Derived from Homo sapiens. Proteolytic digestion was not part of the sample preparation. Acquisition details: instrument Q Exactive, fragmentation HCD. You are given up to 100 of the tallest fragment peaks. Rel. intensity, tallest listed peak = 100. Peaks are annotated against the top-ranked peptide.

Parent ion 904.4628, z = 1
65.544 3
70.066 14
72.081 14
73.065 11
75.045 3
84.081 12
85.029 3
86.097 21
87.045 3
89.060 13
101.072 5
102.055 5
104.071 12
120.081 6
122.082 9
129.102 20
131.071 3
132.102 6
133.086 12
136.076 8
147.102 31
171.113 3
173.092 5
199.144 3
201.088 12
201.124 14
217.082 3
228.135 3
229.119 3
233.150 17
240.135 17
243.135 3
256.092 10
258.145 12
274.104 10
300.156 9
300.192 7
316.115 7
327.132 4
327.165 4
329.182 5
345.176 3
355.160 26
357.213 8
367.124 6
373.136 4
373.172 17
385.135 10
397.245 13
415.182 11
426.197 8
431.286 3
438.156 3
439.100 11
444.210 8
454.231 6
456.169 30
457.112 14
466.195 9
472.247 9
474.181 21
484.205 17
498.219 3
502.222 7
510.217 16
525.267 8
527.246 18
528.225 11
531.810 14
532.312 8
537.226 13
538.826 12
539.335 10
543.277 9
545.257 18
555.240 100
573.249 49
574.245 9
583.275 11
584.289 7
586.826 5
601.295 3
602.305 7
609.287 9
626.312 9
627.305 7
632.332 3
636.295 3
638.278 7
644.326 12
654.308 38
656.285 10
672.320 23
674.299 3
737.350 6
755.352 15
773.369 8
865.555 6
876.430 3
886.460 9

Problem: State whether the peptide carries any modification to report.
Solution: The answer is no.

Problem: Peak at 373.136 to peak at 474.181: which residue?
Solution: A gap of 101.045 fits threonine (T), residue mass 101.048.

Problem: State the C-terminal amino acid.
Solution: L/I, that is, leucine or isoleucine.

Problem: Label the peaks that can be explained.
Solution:
y1	132.102
y2	233.150
y4	431.286
b2	201.088
b3	316.115
b4	373.136
b5	474.181
b6	573.249
b7	672.320
b8	773.369
b5-H2O	456.169
b6-H2O	555.240
b7-H2O	654.308
b8-H2O	755.352
a2	173.092
a6	545.257
a7	644.326
p-H2O	886.460
internal GTV-H2O	240.135
internal DGT-H2O	256.092
internal GTV	258.145
internal DGT	274.104
internal TVV	300.192
internal GTVV	357.213
internal DGTV	373.172
V immonium	72.081
L/I immonium	86.097
E immonium	102.055

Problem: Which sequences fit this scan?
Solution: AEDGTVVTI
Estimated confidence: almost certain, 99%
Alternative assignments: none

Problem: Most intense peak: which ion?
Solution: Ion: b6-H2O. m/z: 555.240. Corresponds to the first 6 residues (AEDGTV), charge 1+ after loss of water.

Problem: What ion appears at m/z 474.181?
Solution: That's b5 at m/z 474.181, in other words the first 5 residues (AEDGT), charge 1+.

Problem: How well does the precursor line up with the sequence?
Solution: The computed m/z is 904.4622; the error is therefore +0.7 ppm.